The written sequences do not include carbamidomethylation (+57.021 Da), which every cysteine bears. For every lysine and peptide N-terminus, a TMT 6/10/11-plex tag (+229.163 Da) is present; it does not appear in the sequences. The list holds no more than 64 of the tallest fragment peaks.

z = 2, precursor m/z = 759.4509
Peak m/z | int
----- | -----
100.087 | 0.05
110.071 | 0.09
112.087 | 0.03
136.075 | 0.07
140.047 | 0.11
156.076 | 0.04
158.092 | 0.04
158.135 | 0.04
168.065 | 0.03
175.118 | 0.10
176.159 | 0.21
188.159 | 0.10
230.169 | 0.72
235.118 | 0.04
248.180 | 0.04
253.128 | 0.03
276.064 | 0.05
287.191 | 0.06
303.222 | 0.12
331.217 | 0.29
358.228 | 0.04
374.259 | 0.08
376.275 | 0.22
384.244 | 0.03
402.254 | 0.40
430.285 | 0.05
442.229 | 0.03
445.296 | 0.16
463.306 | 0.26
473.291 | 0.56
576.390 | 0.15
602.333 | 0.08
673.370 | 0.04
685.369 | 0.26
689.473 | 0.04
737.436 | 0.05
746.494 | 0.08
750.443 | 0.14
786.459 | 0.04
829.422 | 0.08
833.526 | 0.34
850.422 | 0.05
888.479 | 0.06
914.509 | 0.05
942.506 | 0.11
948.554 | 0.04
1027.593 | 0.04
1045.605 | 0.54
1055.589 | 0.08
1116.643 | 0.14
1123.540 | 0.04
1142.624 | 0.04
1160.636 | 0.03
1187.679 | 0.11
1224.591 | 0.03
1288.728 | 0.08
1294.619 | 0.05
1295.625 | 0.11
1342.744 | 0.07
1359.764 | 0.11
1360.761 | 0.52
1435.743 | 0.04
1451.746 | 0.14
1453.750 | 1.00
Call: TAAPDSGLLSK
How sure: confident, 99%
Monoisotopic mass: 1516.8867 Da
Mass error: +0.4 ppm
Explained intensity: 57%
Source protein: Isochorismatase-like domain-containing protein (NEMVEDRAFT_v1g165649, A7S2I8)
Species: Nematostella vectensis
Neutral mass: 1516.887 Da
Order not shown by the fragments: none
Assignments: {"whole tag": 230.169, "a1": 303.222, "b1": 331.217, "a2": 374.259, "y1": 376.275, "b2-H2O": 384.244, "b2": 402.254, "a3": 445.296, "y2": 463.306, "b3": 473.291, "y3": 576.390, "b5": 685.369, "y4": 689.473, "y5": 746.494, "parent-H2O 2+": 750.443, "b7": 829.422, "y6": 833.526, "a8": 914.509, "b8": 942.506, "y7": 948.554, "y8-H2O": 1027.593, "y8": 1045.605, "b9": 1055.589, "y9": 1116.643, "b10": 1142.624, "y10": 1187.679}

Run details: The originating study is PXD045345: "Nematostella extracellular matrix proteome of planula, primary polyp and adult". The sample is from Nematostella vectensis. Sample conditions: material: decellularized mesoglea (extracellular matrix). Digest: trypsin. Data acquired on Q Exactive.